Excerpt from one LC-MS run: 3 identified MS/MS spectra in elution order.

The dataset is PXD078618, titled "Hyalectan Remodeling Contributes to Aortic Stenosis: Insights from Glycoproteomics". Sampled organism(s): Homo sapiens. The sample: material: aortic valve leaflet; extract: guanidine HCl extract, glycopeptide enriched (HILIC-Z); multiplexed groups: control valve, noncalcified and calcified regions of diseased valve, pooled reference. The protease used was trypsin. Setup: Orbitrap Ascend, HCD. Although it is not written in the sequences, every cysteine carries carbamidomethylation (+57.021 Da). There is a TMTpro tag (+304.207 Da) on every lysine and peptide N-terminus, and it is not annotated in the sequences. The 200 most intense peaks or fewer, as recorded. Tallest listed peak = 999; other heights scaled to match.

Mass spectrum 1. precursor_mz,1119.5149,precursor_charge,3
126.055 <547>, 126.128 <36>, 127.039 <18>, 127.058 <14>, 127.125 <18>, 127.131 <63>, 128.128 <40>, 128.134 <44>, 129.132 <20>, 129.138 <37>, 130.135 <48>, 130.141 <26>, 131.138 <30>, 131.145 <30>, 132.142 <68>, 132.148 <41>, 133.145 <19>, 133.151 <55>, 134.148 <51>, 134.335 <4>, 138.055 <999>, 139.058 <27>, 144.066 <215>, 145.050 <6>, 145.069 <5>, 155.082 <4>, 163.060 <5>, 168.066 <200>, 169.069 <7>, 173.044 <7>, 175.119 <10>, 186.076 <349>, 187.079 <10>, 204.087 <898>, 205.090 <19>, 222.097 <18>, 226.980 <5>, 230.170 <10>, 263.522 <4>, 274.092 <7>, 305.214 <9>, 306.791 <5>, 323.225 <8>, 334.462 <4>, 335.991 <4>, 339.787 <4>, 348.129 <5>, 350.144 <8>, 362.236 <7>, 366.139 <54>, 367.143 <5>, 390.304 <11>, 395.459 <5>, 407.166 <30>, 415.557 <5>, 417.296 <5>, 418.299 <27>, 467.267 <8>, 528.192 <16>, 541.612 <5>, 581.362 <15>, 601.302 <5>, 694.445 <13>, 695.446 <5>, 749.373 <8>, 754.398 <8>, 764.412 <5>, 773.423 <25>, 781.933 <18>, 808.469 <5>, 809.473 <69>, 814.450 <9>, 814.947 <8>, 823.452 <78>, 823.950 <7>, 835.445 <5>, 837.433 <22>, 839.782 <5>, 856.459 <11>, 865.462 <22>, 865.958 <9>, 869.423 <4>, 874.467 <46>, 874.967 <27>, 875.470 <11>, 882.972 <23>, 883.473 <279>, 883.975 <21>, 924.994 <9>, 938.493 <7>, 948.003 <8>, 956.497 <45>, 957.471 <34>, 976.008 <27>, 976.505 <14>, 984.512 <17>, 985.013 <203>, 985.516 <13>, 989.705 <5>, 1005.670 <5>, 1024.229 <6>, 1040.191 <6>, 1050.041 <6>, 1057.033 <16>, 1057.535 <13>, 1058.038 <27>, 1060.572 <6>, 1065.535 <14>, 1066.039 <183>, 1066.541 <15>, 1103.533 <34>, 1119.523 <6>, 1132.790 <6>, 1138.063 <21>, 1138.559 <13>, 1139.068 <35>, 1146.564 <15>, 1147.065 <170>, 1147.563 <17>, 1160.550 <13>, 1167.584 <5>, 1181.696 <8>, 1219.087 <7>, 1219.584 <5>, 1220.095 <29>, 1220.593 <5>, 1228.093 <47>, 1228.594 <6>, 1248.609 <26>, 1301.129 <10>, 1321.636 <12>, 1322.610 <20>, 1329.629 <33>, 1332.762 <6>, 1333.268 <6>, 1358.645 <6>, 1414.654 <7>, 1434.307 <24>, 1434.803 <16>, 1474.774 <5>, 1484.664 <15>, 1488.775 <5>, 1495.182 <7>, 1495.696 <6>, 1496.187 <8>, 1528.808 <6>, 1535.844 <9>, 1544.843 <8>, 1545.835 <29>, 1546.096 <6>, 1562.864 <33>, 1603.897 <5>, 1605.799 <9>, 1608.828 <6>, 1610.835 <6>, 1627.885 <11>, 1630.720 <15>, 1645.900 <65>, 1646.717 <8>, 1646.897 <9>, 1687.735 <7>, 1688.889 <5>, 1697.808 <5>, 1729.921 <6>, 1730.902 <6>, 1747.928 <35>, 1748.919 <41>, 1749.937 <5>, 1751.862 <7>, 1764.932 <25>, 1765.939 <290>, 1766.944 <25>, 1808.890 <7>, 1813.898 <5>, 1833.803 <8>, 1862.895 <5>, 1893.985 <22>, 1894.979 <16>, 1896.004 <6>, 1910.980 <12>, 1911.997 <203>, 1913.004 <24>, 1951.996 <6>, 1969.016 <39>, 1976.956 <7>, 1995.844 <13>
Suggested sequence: LYLDHNNLTR, glycosylated (about 1794 Da of glycan, composition uncertain)
Certainty: very likely, 90%
Peak assignments: 175.119 -> y1+ | 418.299 -> b1+ | 581.362 -> b2+ | 694.445 -> b3+ | 809.473 -> b4+ | 390.304 -> a1+ | 138.055 -> ox HexNAc fragment | 144.066 -> ox HexNAc fragment | 168.066 -> ox HexNAc-2H2O | 186.076 -> ox HexNAc-H2O | 204.087 -> ox HexNAc | 366.139 -> ox HexHexNAc | 528.192 -> ox Hex2HexNAc | 781.933 -> Y0++ | 883.473 -> Y1++ | 956.497 -> Y1+Fuc++ | 985.013 -> Y2++ | 1058.038 -> Y2+Fuc++ | 1066.039 -> Y3++ | 1147.065 -> Y4++ | 1228.093 -> Y5++ | 1562.864 -> Y0+ | 1765.939 -> Y1+ | 1911.997 -> Y1+Fuc+ | 1969.016 -> Y2+ | 305.214 -> intact tag | 126.128 -> tag reporter | 127.125 -> tag reporter | 127.131 -> tag reporter | 128.128 -> tag reporter | 128.134 -> tag reporter | 129.132 -> tag reporter | 129.138 -> tag reporter | 130.135 -> tag reporter | 130.141 -> tag reporter | 131.138 -> tag reporter | 131.145 -> tag reporter | 132.142 -> tag reporter | 132.148 -> tag reporter | 133.145 -> tag reporter | 133.151 -> tag reporter | 134.148 -> tag reporter | 139.058 -> ox HexNAc fragment M+1 | 145.069 -> ox HexNAc fragment M+1 | 169.069 -> ox HexNAc-2H2O M+1 | 187.079 -> ox HexNAc-H2O M+1 | 205.090 -> ox HexNAc M+1 | 367.143 -> ox HexHexNAc M+1 | 695.446 -> b3+ M+1 | 883.975 -> Y1++ M+1 | 985.516 -> Y2++ M+1 | 1066.541 -> Y3++ M+1 | 1147.563 -> Y4++ M+1 | 1228.594 -> Y5++ M+1 | 1766.944 -> Y1+ M+1 | 1913.004 -> Y1+Fuc+ M+1

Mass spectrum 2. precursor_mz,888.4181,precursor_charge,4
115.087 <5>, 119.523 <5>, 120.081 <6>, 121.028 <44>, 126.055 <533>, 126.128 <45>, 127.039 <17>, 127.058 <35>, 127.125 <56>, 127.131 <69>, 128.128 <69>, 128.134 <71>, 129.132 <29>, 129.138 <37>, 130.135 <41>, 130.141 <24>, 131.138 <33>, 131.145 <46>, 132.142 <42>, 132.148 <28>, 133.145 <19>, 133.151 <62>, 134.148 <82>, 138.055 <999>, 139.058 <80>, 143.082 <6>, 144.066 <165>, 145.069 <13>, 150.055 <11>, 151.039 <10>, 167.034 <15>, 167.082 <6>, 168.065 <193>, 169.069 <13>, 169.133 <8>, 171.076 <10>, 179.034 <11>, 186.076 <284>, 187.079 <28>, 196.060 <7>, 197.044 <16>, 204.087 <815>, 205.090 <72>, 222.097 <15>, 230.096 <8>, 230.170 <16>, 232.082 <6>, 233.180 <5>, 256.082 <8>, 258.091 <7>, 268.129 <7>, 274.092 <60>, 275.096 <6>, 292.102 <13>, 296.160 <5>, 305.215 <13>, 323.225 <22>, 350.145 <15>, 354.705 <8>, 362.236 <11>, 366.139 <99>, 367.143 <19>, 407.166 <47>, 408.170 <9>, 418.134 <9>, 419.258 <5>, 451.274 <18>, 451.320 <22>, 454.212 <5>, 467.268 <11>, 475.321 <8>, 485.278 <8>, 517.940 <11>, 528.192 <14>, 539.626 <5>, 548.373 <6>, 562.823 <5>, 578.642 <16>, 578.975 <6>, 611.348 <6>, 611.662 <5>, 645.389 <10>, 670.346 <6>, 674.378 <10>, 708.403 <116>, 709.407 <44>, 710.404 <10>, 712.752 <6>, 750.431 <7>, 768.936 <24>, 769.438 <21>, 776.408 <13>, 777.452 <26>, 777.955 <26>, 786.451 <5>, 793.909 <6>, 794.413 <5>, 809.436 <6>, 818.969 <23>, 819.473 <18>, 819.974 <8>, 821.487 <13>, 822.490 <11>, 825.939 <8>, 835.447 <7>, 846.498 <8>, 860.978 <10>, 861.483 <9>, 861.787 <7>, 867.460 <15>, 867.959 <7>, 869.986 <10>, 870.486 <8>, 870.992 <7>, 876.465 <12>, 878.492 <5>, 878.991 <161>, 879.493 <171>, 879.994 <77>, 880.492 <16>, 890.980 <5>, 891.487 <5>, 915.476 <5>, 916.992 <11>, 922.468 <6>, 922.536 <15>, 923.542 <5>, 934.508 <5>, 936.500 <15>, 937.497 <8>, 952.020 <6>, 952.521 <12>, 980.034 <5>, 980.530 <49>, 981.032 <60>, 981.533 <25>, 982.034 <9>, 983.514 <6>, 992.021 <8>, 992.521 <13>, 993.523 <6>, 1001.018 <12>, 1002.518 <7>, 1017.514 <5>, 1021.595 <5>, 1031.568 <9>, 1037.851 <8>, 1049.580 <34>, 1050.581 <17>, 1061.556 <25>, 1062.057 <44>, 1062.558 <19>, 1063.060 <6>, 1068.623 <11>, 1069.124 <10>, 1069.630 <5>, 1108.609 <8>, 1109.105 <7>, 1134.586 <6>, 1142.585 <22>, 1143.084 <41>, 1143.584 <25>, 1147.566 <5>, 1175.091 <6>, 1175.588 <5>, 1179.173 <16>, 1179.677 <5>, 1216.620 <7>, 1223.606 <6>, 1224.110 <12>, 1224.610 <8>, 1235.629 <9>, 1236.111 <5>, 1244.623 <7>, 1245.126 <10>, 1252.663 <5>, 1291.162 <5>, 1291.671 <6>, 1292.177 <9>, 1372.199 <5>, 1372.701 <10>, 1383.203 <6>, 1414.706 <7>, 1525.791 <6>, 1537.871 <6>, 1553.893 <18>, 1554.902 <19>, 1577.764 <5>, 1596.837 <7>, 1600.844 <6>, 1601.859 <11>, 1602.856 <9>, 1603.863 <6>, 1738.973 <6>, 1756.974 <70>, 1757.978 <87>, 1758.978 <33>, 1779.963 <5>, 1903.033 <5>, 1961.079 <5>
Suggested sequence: GGN[Glycan:HexNAc6Hex3NeuAc1]VTLPCK at M+1
Certainty: very likely, 90%
Modifications: an N-glycan of composition HexNAc6Hex3NeuAc1 on N3
Formula: C132[13C]14H243N21[15N]4O72S
Order not shown by the fragments: G2-V4, P7-C8
Peak assignments: 451.320 -> y1+ | 708.403 -> y3+ | 821.487 -> y4+ | 922.536 -> y5+ | 362.236 -> b1+ | 138.055 -> ox HexNAc fragment | 144.066 -> ox HexNAc fragment | 168.065 -> ox HexNAc-2H2O | 186.076 -> ox HexNAc-H2O | 204.087 -> ox HexNAc | 274.092 -> ox NeuAc-H2O | 292.102 -> ox NeuAc | 366.139 -> ox HexHexNAc | 528.192 -> ox Hex2HexNAc | 777.452 -> Y0++ | 878.991 -> Y1++ | 980.530 -> Y2++ | 1061.556 -> Y3++ | 1142.585 -> Y4++ | 1553.893 -> Y0+ | 1756.974 -> Y1+ | 230.096 -> int. PC-CO | 258.091 -> int. PC | 305.215 -> intact tag | 126.128 -> tag reporter | 127.125 -> tag reporter | 127.131 -> tag reporter | 128.128 -> tag reporter | 128.134 -> tag reporter | 129.132 -> tag reporter | 129.138 -> tag reporter | 130.135 -> tag reporter | 130.141 -> tag reporter | 131.138 -> tag reporter | 131.145 -> tag reporter | 132.142 -> tag reporter | 132.148 -> tag reporter | 133.145 -> tag reporter | 133.151 -> tag reporter | 134.148 -> tag reporter | 139.058 -> ox HexNAc fragment M+1 | 145.069 -> ox HexNAc fragment M+1 | 169.069 -> ox HexNAc-2H2O M+1 | 187.079 -> ox HexNAc-H2O M+1 | 205.090 -> ox HexNAc M+1 | 275.096 -> ox NeuAc-H2O M+1 | 367.143 -> ox HexHexNAc M+1 | 709.407 -> y3+ M+1 | 710.404 -> y3+ M+2 | 777.955 -> Y0++ M+1 | 822.490 -> y4+ M+1 | 879.493 -> Y1++ M+1 | 879.994 -> Y1++ M+2 | 880.492 -> Y1++ M+3 | 923.542 -> y5+ M+1 | 981.032 -> Y2++ M+1 | 981.533 -> Y2++ M+2 | 982.034 -> Y2++ M+3 | 1062.057 -> Y3++ M+1 | 1062.558 -> Y3++ M+2 | 1063.060 -> Y3++ M+3 | 1143.084 -> Y4++ M+1 | 1143.584 -> Y4++ M+2 | 1554.902 -> Y0+ M+1 | 1757.978 -> Y1+ M+1 | 1758.978 -> Y1+ M+2

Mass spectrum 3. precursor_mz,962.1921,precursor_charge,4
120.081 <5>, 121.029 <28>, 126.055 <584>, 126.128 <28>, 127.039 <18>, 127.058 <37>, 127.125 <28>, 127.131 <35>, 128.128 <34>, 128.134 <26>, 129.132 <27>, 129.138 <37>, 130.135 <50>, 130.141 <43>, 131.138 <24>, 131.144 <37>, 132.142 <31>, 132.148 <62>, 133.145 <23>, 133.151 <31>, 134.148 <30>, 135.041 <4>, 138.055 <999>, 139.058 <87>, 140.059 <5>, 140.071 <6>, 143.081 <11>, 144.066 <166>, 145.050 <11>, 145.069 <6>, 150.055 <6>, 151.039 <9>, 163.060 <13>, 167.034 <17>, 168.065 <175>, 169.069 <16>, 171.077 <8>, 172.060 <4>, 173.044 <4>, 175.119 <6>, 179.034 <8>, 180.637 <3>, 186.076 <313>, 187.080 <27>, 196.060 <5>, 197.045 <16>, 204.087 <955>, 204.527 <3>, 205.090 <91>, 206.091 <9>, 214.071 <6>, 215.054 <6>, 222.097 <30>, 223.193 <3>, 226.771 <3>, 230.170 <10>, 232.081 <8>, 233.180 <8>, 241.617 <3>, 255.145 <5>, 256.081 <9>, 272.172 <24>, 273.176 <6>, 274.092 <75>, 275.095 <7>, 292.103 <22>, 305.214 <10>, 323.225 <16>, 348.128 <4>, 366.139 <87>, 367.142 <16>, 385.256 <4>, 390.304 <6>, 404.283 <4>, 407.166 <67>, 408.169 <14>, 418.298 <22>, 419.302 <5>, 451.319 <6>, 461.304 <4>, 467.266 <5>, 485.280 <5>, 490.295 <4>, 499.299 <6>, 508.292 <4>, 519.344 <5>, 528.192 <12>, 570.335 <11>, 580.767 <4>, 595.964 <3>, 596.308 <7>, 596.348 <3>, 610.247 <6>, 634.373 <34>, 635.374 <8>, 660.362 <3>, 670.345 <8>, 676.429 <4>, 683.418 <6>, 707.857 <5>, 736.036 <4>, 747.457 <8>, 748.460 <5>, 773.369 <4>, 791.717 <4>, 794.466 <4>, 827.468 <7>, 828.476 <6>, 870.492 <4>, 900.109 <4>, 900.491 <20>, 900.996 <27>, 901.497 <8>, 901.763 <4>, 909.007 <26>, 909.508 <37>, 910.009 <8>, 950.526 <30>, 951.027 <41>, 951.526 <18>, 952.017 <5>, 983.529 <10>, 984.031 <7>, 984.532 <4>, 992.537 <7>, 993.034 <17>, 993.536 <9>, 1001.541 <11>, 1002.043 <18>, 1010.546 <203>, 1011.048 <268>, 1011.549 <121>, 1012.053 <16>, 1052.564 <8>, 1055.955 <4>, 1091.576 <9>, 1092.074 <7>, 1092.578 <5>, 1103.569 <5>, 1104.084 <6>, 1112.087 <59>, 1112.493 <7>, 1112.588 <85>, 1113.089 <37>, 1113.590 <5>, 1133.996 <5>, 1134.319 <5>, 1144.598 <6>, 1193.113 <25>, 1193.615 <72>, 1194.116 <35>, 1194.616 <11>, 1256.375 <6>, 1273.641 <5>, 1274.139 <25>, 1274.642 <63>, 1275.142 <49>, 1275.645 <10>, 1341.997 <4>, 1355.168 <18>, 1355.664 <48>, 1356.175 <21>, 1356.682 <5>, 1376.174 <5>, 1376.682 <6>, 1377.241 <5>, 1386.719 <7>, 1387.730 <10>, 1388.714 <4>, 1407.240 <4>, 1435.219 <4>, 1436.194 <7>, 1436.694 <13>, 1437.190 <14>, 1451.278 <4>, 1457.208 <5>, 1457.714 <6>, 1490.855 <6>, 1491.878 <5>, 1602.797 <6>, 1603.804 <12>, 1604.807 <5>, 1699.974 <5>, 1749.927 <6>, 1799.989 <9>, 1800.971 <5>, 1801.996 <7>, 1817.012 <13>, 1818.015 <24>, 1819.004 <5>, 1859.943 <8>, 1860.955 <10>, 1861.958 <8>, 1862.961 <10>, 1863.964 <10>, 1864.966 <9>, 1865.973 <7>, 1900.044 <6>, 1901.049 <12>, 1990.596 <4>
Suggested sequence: ITDIENGSLANIPR with an N-glycan of about 2029 Da, composition not settled
Certainty: very likely, 90%
Peak assignments: 272.172 -> y2+ | 570.335 -> y5+ | 418.298 -> b1+ | 634.373 -> b3+ | 138.055 -> ox HexNAc fragment | 144.066 -> ox HexNAc fragment | 168.065 -> ox HexNAc-2H2O | 186.076 -> ox HexNAc-H2O | 204.087 -> ox HexNAc | 366.139 -> ox HexHexNAc | 528.192 -> ox Hex2HexNAc | 909.007 -> Y0++ | 1010.546 -> Y1++ | 1112.087 -> Y2++ | 1193.113 -> Y3++ | 1274.139 -> Y4++ | 1355.168 -> Y5++ | 1817.012 -> Y0+ | 305.214 -> intact tag | 126.128 -> tag reporter | 127.125 -> tag reporter | 127.131 -> tag reporter | 128.128 -> tag reporter | 128.134 -> tag reporter | 129.132 -> tag reporter | 129.138 -> tag reporter | 130.135 -> tag reporter | 130.141 -> tag reporter | 131.138 -> tag reporter | 131.144 -> tag reporter | 132.142 -> tag reporter | 132.148 -> tag reporter | 133.145 -> tag reporter | 133.151 -> tag reporter | 134.148 -> tag reporter | 139.058 -> ox HexNAc fragment M+1 | 145.069 -> ox HexNAc fragment M+1 | 169.069 -> ox HexNAc-2H2O M+1 | 187.080 -> ox HexNAc-H2O M+1 | 205.090 -> ox HexNAc M+1 | 206.091 -> ox HexNAc M+2 | 273.176 -> y2+ M+1 | 367.142 -> ox HexHexNAc M+1 | 419.302 -> b1+ M+1 | 635.374 -> b3+ M+1 | 909.508 -> Y0++ M+1 | 910.009 -> Y0++ M+2 | 1011.048 -> Y1++ M+1 | 1011.549 -> Y1++ M+2 | 1012.053 -> Y1++ M+3 | 1112.588 -> Y2++ M+1 | 1113.089 -> Y2++ M+2 | 1113.590 -> Y2++ M+3 | 1274.642 -> Y4++ M+1 | 1275.142 -> Y4++ M+2 | 1275.645 -> Y4++ M+3 | 1355.664 -> Y5++ M+1 | 1356.175 -> Y5++ M+2 | 1356.682 -> Y5++ M+3 | 1818.015 -> Y0+ M+1 | 1819.004 -> Y0+ M+2